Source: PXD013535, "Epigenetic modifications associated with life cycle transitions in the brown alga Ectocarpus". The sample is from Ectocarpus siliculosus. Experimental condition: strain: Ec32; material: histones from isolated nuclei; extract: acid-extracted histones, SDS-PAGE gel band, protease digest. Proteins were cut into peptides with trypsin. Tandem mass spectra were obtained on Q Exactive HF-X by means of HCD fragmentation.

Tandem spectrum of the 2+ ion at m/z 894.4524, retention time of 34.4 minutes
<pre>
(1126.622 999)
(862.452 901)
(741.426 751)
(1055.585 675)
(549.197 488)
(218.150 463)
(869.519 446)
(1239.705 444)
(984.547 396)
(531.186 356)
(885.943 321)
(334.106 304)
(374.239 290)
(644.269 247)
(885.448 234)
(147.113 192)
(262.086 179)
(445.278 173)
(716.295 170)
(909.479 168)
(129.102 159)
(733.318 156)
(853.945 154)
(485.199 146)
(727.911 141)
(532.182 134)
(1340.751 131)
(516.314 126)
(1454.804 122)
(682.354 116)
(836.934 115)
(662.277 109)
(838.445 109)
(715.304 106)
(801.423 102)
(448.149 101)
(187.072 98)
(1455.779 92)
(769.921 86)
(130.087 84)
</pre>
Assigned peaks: 1126.622 (y12), 862.452 (prec-CH4SO++), 741.426 (y8), 1055.585 (y11), 549.197 (b5), 218.150 (y2), 869.519 (y9), 1239.705 (y13), 984.547 (y10), 531.186 (b5-H2O), 885.943 (prec-NH3++), 334.106 (b3), 374.239 (y4), 644.269 (b6-H2O), 885.448 (prec-H2O++), 147.113 (y1), 262.086 (internal-M[Oxidation]N), 445.278 (y5), 716.295 (b7-NH3), 129.102 (y1-H2O), 733.318 (b7), 485.199 (b5-CH4SO), 1340.751 (y14), 516.314 (y6), 1454.804 (y15), 836.934 (y17++), 662.277 (b6), 715.304 (b7-H2O), 801.423 (y16++), 448.149 (b4), 187.072 (b2), 130.087 (y1-NH3)
Proposed peptides:
- DAM[Oxidation]NTLAADKPQAAGVAK (almost certain, 99%)
Mods: oxidation on M3; Backbone bonds with an ion: 15 of 17; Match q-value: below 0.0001; Protein: Extrinsic protein in photosystem II (Esi_0099_0089, D8LUC2); Taxon: Ectocarpus siliculosus; Observed mass: 1786.890 Da; Residues whose order the peaks leave open: P11-Q12, G15-V16